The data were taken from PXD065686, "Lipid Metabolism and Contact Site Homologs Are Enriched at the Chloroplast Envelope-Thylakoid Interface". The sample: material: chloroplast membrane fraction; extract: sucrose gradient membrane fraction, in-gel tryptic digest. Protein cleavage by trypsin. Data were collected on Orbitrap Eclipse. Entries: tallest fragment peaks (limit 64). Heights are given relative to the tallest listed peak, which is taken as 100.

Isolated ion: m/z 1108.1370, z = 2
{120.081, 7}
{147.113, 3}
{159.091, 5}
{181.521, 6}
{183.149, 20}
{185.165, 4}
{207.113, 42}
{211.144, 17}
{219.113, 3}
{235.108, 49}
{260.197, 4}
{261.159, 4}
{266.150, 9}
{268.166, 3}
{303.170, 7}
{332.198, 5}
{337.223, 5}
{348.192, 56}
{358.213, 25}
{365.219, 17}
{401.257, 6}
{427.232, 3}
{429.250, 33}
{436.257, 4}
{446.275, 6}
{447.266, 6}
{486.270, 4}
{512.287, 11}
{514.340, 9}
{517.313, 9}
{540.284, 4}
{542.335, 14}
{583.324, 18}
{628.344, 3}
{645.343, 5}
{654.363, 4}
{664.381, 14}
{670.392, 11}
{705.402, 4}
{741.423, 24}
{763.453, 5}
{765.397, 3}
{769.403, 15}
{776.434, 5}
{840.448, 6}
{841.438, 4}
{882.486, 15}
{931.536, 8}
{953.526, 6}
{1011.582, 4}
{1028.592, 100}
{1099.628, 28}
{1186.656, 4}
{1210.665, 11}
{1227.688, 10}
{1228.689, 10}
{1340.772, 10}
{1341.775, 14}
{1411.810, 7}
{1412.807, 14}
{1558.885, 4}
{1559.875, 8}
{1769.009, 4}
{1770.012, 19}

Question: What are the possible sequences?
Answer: SFLVPLFALQAPPAVFAWIK (prob. 0.99)

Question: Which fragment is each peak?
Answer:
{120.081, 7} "imm(F)"
{147.113, 3} "y1+"
{159.091, 5} "imm(W)"
{181.521, 6} "?"
{183.149, 20} "int. PL-CO"
{185.165, 4} "?"
{207.113, 42} "a2+"
{211.144, 17} "int. PL"
{219.113, 3} "int. FA"
{235.108, 49} "b2+"
{260.197, 4} "y2+"
{261.159, 4} "int. FL"
{266.150, 9} "int. APP"
{268.166, 3} "int. PAV"
{303.170, 7} "?"
{332.198, 5} "int. LFA"
{337.223, 5} "?"
{348.192, 56} "b3+"
{358.213, 25} "int. PLF"
{365.219, 17} "int. PPAV"
{401.257, 6} "?"
{427.232, 3} "?"
{429.250, 33} "b4-H2O+"
{436.257, 4} "?"
{446.275, 6} "y3+"
{447.266, 6} "?"
{486.270, 4} "int. PAVFA"
{512.287, 11} "int. PPAVF"
{514.340, 9} "?"
{517.313, 9} "y4+"
{540.284, 4} "?"
{542.335, 14} "int. PLFAL"
{583.324, 18} "int. PPAVFA"
{628.344, 3} "?"
{645.343, 5} "?"
{654.363, 4} "?"
{664.381, 14} "y5+"
{670.392, 11} "int. PLFALQ"
{705.402, 4} "?"
{741.423, 24} "?"
{763.453, 5} "y6+"
{765.397, 3} "?"
{769.403, 15} "?"
{776.434, 5} "?"
{840.448, 6} "?"
{841.438, 4} "?"
{882.486, 15} "?"
{931.536, 8} "y8+"
{953.526, 6} "?"
{1011.582, 4} "?"
{1028.592, 100} "y9+"
{1099.628, 28} "y10+"
{1186.656, 4} "?"
{1210.665, 11} "y11-NH3+"
{1227.688, 10} "y11+"
{1228.689, 10} "y11+ M+1"
{1340.772, 10} "y12+"
{1341.775, 14} "y12+ M+1"
{1411.810, 7} "y13+"
{1412.807, 14} "?"
{1558.885, 4} "y14+"
{1559.875, 8} "y14+ M+1"
{1769.009, 4} "y16+"
{1770.012, 19} "b17+"

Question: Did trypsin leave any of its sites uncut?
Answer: Missed cleavages: none.